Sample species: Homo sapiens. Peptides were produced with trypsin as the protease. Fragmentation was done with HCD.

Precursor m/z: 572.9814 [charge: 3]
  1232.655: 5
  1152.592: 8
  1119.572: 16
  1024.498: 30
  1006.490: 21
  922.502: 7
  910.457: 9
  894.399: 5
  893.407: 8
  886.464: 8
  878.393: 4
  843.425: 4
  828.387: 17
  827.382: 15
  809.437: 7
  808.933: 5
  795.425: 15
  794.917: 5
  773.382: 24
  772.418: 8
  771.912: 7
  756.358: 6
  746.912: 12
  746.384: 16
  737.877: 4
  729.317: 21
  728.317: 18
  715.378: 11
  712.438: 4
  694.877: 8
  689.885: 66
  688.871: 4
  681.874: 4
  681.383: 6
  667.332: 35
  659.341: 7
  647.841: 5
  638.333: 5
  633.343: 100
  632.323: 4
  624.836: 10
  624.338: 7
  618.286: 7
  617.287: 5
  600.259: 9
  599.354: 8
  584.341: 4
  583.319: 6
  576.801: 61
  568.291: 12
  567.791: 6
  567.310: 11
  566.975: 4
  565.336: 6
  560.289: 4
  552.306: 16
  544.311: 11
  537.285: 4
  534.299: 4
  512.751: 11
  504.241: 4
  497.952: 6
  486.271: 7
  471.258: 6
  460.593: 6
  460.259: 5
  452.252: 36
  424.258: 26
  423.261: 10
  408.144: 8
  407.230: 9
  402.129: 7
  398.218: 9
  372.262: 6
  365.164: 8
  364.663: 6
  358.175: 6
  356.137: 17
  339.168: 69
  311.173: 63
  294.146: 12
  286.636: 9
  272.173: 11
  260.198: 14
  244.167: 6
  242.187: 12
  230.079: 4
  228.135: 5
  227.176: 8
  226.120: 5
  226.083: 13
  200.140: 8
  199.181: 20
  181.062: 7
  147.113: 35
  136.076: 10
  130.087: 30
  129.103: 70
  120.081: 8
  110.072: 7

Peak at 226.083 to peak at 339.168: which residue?
Gap of 113.085 observed, consistent with residue mass 113.084 for leucine or isoleucine (L/I).

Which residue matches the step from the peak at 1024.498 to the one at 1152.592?
The match is lysine (K): gap 128.094, residue mass 128.095.

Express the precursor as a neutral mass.
1715.922 Da, obtained as 3 × (m/z − 1.00728).

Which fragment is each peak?
y10++ 633.343, y1-H2O 129.103, b3 339.168, y11++ 689.885, a3 311.173, y9++ 576.801, b4 452.252, y5 667.332, y1 147.113, y1-NH3 130.087, y8 1024.498, a4 424.258, y8-H2O 1006.490, internal II-CO 199.181, y4 552.306, y6 795.425, y2 260.198, b2 226.083, y9-NH3++ 568.291, y2-H2O 242.187, y8++ 512.751, Y immonium 136.076, y10-NH3++ 624.836, y3 423.261, y7 910.457, y6++ 398.218, internal NI-CO 200.140, internal II 227.176, y9 1152.592, internal DEY 408.144, b8 922.502, internal KNDK 486.271, y10-H2O++ 624.338, y12+++ 497.952, b10++ 583.319, y11+++ iso1 460.593, internal KND 358.175, internal LKND 471.258, y9-H2O++ 567.791, b5 565.336, b11++ 647.841, y11+++ 460.259, internal NI 228.135, y4-H2O 534.299, y8-NH3++ 504.241, precursor-H2O+++ 566.975, internal ND 230.079

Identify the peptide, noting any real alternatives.
[-17.0265]-QNIILKNDKDEYLK
Conf.: 0.99